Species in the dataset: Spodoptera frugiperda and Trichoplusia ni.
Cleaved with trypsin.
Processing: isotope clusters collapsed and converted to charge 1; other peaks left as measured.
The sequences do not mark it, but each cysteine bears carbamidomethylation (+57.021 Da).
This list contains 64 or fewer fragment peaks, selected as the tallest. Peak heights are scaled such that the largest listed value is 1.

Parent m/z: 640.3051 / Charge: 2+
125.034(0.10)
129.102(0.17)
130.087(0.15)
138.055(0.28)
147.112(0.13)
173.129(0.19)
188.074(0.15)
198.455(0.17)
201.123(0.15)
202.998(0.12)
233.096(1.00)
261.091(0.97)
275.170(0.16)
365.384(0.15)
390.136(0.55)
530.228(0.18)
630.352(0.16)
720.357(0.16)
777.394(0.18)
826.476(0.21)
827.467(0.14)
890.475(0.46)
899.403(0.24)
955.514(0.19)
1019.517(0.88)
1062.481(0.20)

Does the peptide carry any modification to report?
Affirmative: oxidation on M5.

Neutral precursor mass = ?
Computed: 1278.596 Da. Method: (m/z − 1.00728) × 2.

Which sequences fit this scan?
MEELM(+15.99)NQLQK (secure)

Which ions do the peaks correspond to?
m/z 129.10: y1-H2O+
m/z 130.09: y1-NH3+
m/z 147.11: y1+
m/z 233.10: a2+
m/z 261.09: b2+
m/z 275.17: y2+
m/z 390.14: b3+
m/z 630.35: y5+
m/z 777.39: y6+
m/z 826.48: y7-CH4SO+
m/z 890.48: y7+
m/z 955.51: y8-CH4SO+
m/z 1019.52: y8+

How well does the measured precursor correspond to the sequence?
From the calculated m/z, 640.3047, an error of +0.7 ppm follows.